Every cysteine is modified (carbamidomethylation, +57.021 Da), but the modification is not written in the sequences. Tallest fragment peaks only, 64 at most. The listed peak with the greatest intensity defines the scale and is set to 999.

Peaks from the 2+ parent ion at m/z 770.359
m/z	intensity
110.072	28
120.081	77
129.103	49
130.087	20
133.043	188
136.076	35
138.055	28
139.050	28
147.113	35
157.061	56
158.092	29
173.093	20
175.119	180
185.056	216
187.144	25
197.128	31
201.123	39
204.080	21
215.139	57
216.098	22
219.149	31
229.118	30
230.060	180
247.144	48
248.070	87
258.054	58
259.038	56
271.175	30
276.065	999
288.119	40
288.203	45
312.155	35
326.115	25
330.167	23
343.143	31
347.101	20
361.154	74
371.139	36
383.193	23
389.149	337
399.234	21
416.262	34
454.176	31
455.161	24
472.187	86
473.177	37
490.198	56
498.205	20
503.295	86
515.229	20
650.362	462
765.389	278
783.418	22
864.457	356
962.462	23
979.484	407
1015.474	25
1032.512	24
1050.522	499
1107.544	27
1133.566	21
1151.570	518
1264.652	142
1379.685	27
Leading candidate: CDLTADVDFSQLR (0.99)
Calculated monoisotopic mass: 1538.7035 Da
Explained intensity: 83%
Annotation:
y1 175.12
y2 288.20
y3 416.26
y4 503.30
y5 650.36
y6 765.39
y7 864.46
y8 979.48
y9 1050.52
y10 1151.57
y11 1264.65
y12 1379.69
b2 276.07
b3 389.15
b4 490.20
y1-NH3 158.09
y2-NH3 271.18
y3-NH3 399.23
y8-NH3 962.46
y9-H2O 1032.51
y10-H2O 1133.57
b2-H2O 258.05
b3-H2O 371.14
b4-H2O 472.19
a1 133.04
a2 248.07
a3 361.15
int(TA) 173.09
int(LT-CO) 187.14
int(LT-H2O) 197.13
int(DL-CO) 201.12
int(LT) 215.14
int(SQ) 216.10
int(DL) 229.12
int(TAD) 288.12
int(DLT-H2O) 312.16
int(DLT) 330.17
immonium F 120.08

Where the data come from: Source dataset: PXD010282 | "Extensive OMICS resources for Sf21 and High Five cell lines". Species listed for the study: Spodoptera frugiperda and Trichoplusia ni. Conditions of this sample: strain: Sf21; material: cells; extract: tryptic peptides, high pH reversed-phase prefractionated; method: MaxQuant Andromeda peak list, HCD FTMS. Peptides were generated by digestion with trypsin. These are deconvoluted peaks, so an ion of higher charge, the precursor included, can appear at its 1+ m/z.